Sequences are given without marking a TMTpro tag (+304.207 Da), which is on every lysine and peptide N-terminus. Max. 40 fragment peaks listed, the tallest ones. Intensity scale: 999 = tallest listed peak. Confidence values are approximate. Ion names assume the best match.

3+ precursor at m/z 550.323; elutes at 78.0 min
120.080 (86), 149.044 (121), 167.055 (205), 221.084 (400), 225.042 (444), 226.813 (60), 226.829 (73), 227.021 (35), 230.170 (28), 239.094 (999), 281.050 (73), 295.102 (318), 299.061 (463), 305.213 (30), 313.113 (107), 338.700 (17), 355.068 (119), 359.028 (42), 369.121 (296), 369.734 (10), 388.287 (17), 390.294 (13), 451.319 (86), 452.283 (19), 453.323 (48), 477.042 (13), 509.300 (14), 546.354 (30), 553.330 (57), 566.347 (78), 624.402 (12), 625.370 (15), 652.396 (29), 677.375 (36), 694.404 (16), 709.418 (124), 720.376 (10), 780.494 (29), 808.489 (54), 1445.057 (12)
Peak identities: 120.080 imm. F; 305.213 tag ion; 338.700 y3-H2O^2; 451.319 y1; 452.283 b1; 553.330 b2; 566.347 y2; 624.402 a3; 652.396 b3; 677.375 y3-NH3; 694.404 y3; 709.418 b4; 780.494 a5; 808.489 b5
Best match: FTVGVFQDK
P(correct): 90%
Backbone bonds with an ion: 8 of 8
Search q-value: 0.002
Protein match: Adenylate cyclase, putative (cyaB, Q6MRJ8)
Residues: 134-142
Organism: Bdellovibrio bacteriovorus
Residues the ladder does not order: none

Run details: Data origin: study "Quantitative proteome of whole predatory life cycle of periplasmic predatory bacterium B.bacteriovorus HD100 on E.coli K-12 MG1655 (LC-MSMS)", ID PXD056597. Material from Bdellovibrio bacteriovorus HD100 was analysed. Conditions of this sample: strain: HD100 and K-12 MG1655; material: cell pellet; genotype: wild type; medium: Ca/HEPES buffer. enzyme=trypsin. MS used: Orbitrap Fusion Lumos.